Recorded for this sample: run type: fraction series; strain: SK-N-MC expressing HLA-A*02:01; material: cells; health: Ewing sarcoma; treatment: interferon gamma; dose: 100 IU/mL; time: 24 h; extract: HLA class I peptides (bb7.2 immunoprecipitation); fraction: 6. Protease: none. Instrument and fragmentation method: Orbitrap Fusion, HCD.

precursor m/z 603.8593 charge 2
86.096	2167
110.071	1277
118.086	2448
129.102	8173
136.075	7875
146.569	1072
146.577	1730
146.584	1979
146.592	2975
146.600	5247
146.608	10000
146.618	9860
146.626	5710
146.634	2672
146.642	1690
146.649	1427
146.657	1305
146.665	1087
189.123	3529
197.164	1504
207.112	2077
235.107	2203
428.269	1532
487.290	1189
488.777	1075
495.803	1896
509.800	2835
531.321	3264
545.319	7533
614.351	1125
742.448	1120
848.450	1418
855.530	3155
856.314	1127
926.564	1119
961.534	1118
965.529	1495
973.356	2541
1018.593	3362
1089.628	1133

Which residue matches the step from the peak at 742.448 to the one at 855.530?
The spacing comes out at 113.082. That corresponds to leucine or isoleucine (L/I), residue mass 113.084.

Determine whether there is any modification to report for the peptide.
The answer is no.

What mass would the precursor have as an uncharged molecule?
Multiplying (m/z − 1.00728) by 2 gives a neutral mass of 1205.704 Da.

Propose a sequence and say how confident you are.
KLKKEDIYAV (99%)

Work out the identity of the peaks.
{"118.086": "y1", "189.123": "y2", "965.529": "y8", "742.448": "b6", "855.530": "b7", "428.269": "b7²⁺", "1018.593": "b8", "509.800": "b8²⁺", "1089.628": "b9", "545.319": "b9²⁺", "86.096": "immonium L/I", "136.075": "immonium Y"}